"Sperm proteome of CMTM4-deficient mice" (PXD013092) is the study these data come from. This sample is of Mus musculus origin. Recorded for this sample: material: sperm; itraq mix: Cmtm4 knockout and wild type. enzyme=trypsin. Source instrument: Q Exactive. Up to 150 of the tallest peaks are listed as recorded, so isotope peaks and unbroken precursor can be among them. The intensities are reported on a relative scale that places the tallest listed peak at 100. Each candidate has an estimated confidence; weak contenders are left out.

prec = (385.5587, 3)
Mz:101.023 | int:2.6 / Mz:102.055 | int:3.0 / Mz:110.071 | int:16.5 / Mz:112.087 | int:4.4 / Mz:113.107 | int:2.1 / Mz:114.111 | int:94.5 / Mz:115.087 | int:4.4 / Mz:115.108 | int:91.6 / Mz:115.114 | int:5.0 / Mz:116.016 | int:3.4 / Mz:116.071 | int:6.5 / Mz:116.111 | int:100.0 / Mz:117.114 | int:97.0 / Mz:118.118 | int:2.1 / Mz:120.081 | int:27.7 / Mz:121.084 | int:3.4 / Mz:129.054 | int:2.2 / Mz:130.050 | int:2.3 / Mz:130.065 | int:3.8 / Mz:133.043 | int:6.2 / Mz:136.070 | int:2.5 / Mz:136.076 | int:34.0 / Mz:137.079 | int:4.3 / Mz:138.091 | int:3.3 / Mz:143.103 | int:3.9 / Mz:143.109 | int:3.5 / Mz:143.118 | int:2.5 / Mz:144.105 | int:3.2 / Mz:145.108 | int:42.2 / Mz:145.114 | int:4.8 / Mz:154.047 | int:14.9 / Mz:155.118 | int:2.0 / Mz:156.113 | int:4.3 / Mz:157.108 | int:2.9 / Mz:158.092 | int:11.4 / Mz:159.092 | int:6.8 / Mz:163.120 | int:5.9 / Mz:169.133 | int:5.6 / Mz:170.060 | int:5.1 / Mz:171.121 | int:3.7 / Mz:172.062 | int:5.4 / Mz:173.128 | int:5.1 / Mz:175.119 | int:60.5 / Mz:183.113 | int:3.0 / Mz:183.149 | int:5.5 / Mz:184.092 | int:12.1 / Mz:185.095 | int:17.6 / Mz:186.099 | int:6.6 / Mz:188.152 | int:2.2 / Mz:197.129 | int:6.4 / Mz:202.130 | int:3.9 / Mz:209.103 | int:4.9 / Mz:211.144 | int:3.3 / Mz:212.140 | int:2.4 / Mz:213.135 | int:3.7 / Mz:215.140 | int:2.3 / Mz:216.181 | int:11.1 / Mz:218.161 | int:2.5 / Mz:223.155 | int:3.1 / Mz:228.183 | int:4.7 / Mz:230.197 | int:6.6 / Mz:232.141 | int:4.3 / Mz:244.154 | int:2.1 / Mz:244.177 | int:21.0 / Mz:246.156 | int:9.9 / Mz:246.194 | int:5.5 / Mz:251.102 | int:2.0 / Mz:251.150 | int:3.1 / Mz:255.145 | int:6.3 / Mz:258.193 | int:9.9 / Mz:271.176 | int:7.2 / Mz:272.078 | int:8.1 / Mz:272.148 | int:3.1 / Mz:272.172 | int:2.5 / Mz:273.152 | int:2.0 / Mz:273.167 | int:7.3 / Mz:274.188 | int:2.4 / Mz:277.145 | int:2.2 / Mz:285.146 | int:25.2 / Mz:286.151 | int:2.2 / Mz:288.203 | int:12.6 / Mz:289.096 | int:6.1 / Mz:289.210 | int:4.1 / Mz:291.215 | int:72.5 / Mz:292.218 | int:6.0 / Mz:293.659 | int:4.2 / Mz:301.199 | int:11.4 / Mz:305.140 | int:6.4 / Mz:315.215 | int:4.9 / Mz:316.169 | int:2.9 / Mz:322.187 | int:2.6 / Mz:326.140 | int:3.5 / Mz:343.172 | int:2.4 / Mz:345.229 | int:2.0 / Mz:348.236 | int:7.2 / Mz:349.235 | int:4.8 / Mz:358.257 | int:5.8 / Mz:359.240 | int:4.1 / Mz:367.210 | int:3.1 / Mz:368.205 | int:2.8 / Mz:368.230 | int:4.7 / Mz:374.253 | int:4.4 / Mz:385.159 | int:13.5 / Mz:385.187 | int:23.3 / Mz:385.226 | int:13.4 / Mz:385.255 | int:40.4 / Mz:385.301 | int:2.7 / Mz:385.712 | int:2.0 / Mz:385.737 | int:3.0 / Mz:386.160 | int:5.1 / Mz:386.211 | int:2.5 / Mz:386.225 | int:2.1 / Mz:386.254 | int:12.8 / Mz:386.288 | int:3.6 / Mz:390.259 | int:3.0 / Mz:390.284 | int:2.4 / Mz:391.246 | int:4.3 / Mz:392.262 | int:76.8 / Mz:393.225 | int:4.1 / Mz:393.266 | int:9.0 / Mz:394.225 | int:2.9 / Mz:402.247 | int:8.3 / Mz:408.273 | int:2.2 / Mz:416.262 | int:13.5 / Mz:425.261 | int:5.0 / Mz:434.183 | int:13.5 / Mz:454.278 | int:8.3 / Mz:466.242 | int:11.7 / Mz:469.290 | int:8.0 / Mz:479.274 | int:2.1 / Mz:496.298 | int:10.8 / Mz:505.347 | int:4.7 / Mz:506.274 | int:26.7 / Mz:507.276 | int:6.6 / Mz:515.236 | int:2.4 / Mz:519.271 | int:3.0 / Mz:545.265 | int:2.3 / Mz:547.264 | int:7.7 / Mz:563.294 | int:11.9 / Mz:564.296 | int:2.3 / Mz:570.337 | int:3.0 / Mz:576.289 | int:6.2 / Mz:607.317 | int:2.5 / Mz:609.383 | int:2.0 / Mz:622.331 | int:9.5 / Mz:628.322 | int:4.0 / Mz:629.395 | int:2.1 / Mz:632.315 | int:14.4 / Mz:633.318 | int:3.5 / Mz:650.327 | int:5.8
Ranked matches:
#1 [iTRAQ4plex]-VFDGSITK[iTRAQ4plex]	almost certain, 99%
Modifications: an iTRAQ 4-plex tag on the N-terminus and an iTRAQ 4-plex tag on K8
Mass error: -3.8 ppm
Explained intensity: 49%
Species: Mus musculus
Annotation: reporter (114.111), reporter (115.108), reporter (115.114), reporter (116.111), reporter (117.114), reporter iso1 (118.118), F immonium (120.081), F immonium iso1 (121.084), tag ion (145.108), a1 (216.181), b1 (244.177), y1-NH3 (274.188), y1 (291.215), y1 iso1 (292.218), y2-H2O (374.253), b2 (391.246), y2 (392.262), y2 iso1 (393.266), y3 (505.347), b3 (506.274), b3 iso1 (507.276), b4 (563.294), b4 iso1 (564.296), a5 (622.331), b5-H2O (632.315), b5-H2O iso1 (633.318), b5 (650.327)